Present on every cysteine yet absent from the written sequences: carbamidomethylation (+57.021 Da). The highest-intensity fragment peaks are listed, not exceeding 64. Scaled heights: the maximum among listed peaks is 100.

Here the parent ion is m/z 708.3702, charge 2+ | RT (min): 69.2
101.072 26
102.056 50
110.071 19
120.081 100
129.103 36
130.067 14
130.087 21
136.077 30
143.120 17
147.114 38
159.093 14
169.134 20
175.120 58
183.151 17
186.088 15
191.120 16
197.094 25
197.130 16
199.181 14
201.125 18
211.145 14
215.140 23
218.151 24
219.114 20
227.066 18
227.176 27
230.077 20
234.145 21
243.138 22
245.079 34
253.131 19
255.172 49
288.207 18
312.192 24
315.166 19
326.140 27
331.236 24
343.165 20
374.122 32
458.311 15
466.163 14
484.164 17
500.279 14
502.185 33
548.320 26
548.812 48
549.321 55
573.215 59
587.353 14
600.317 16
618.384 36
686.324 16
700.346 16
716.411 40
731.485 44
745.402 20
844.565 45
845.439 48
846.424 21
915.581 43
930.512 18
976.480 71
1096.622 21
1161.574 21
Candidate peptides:
- (fo)-LLGQMEEEGILR (75%)
Fragment ions: 101.072 Q immonium; 102.056 E immonium; 175.120 y1; 227.176 a2; 255.172 b2; 288.207 y2; 312.192 b3; 458.311 y4; 587.353 y5; 700.346 b6; 845.439 y7; 976.480 y8; 1161.574 y10

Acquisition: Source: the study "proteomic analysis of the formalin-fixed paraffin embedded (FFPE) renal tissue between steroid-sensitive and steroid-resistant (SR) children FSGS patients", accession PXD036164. The sample was obtained from Homo sapiens. Conditions of this sample: material: kidney biopsy, formalin-fixed paraffin-embedded; clinical group: focal segmental glomerulosclerosis (children). The protein sample was treated with trypsin for digestion. Mass spectrometer Q Exactive HF, fragmentation HCD.